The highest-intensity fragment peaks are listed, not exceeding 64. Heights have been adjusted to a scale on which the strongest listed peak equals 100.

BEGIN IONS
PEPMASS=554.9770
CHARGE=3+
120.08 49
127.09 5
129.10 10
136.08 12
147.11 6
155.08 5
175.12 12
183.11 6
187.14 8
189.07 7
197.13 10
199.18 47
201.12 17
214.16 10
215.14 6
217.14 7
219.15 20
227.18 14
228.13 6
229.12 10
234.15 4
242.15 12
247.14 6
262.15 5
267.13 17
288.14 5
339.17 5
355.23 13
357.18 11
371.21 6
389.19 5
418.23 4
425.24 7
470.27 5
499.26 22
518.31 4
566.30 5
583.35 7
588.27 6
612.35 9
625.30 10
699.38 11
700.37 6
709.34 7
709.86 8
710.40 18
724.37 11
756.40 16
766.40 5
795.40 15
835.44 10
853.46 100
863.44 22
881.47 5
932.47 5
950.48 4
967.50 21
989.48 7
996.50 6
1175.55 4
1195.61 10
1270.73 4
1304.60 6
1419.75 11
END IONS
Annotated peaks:
127.09  int. PG-CO
129.10  y_1-H2O
147.11  y_1
155.08  int. PG
183.11  int. SI-H2O
199.18  a_2
201.12  int. SI
214.16  int. IQ-CO
227.18  b_2
228.13  int. IN
229.12  int. ID
234.15  y_2
242.15  int. IQ
355.23  b_3
357.18  int. QID
371.21  y_3
418.23  y_9-H2O 2+
470.27  int. IQID
499.26  y_5
583.35  b_5
612.35  y_6
699.38  y_7
756.40  y_8
835.44  y_9-H2O
853.46  y_9
950.48  y_10-NH3
967.50  y_10
1195.61  y_12
Possible identities:
  IIQIDINPGSIGAHSK (confidence 99%)
Formula: C73H123N21O23; Calculated mass: 1661.9101 Da; Mass error: -0.5 ppm; Backbone bonds with an ion: 13 of 15; Organism: Enterobacter cloacae

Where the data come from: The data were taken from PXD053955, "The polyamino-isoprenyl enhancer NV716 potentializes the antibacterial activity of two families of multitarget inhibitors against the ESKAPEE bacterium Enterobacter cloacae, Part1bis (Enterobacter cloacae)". Organism(s): Enterobacter cloacae. The digesting enzyme was trypsin. The peptides were measured on Q Exactive Plus. Where isotope peaks gave a fragment's charge, it was converted to its singly charged m/z.